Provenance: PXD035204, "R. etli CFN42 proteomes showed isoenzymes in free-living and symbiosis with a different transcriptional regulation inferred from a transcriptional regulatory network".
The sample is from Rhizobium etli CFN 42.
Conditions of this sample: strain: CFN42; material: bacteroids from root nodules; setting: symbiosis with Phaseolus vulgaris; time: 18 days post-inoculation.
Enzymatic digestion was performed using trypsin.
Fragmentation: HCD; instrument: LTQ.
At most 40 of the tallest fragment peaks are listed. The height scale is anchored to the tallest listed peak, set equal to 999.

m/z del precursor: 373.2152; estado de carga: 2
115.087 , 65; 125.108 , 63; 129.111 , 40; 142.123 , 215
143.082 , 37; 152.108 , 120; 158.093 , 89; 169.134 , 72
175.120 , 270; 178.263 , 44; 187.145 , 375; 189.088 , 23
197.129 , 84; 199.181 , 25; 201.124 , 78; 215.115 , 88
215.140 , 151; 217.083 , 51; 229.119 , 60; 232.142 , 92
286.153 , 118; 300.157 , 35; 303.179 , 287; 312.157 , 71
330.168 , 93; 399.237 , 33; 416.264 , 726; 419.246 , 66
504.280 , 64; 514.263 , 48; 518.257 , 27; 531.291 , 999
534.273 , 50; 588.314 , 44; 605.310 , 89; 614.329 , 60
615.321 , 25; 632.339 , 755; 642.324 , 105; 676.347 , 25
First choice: LTDLAGR (high)
Elemental formula: C31H56N10O11
Monoisotopic mass: 744.4130 Da
Precursor error: +3.8 ppm
Explained intensity: 80%
Bonds covered: 6 of 6
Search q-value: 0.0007
Protein match: Probable processing protease protein (RHE_CH00978, Q2KBJ7)
Position in protein: 386-392
Protein's organism: Rhizobium etli
Precursor neutral mass: 744.416 Da
Ions assigned:
y1-NH3 158.093
y1 175.120
a2 187.145
internal TD-CO 189.088
b2-H2O 197.129
internal DL-CO 201.124
y2-NH3 215.115
b2 215.140
internal TD 217.083
internal DL 229.119
y2 232.142
y3-NH3 286.153
internal DLA 300.157
y3 303.179
b3-H2O 312.157
b3 330.168
y4-NH3 399.237
y4 416.264
y5-NH3 514.263
y5 531.291
y6-H2O 614.329
y6 632.339